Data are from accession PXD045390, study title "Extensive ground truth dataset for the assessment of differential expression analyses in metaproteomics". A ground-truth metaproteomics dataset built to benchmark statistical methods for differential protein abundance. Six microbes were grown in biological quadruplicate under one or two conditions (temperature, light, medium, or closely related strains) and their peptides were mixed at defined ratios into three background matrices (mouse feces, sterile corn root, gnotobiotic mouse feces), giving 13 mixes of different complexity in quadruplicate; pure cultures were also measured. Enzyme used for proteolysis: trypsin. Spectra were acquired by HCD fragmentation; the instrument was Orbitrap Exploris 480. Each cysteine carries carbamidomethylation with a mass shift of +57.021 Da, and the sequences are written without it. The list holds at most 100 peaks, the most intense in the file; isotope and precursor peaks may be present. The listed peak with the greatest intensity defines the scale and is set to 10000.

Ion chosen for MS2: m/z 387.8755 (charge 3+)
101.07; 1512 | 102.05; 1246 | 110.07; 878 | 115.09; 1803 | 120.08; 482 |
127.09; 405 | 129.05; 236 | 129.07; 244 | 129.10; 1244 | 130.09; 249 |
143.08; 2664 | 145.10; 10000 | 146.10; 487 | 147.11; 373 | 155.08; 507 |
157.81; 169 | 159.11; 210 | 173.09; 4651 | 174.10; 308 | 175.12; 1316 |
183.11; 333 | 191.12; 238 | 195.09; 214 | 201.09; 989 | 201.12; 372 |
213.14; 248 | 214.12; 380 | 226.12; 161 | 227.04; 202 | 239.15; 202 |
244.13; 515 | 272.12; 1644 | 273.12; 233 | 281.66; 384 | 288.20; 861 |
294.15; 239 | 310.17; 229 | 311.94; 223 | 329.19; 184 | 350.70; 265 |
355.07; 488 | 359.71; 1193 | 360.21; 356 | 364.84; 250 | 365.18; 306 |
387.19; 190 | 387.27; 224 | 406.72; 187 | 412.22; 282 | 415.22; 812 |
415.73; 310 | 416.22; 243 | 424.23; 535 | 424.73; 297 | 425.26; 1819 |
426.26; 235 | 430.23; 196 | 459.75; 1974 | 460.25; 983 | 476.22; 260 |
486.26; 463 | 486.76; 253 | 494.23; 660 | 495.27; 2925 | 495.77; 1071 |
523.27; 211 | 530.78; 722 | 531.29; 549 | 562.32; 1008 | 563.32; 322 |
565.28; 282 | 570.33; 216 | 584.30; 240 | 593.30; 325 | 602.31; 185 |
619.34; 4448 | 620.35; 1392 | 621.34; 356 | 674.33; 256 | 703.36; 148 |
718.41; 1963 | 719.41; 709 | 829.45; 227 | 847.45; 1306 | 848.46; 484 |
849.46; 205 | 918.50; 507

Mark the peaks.
145.10 a2, 173.09 b2, 619.34 y5, 495.27 y9++, 143.08 internal AA, 459.75 y8++, 718.41 y6, 425.26 y3, 115.09 internal AA-CO, 272.12 internal AAE, 620.35 y5 isotope, 175.12 y1, 847.45 y7, 102.05 E immonium, 359.71 y6++, 495.77 y9++ isotope, 562.32 y4, 201.09 internal AE, 460.25 y8++ isotope, 110.07 H immonium, 288.20 y2, 415.22 y7-H2O++, 530.78 y10++, 719.41 y6 isotope, 531.29 y10++ isotope, 424.23 y7++, 244.13 b3, 918.50 y8, 155.08 b2-H2O, 146.10 a2 isotope, 848.46 y7 isotope, 486.26 y9-H2O++, 281.66 y4++, 214.12 internal AAA, 360.21 y6++ isotope, 563.32 y4 isotope, 415.73 y7-H2O++ isotope, 174.10 b2 isotope, 424.73 y7++ isotope, 486.76 y9-NH3++, 213.14 y3++, 426.26 y3 isotope, 273.12 internal AAE isotope, 310.17 y5++, 829.45 y7-H2O, 195.09 internal GH, 849.46 y7 2nd isotope, 602.31 y5-NH3, 226.12 b3-H2O

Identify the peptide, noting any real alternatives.
TAAAEVGHHLR - 0.99

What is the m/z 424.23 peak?
The peak at m/z 424.23 belongs to y7++, i.e. the last 7 residues (EVGHHLR), charge 2+.

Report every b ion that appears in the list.
b2 and b3.

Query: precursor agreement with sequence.
Theoretical m/z 387.8756; mass error -0.3 ppm.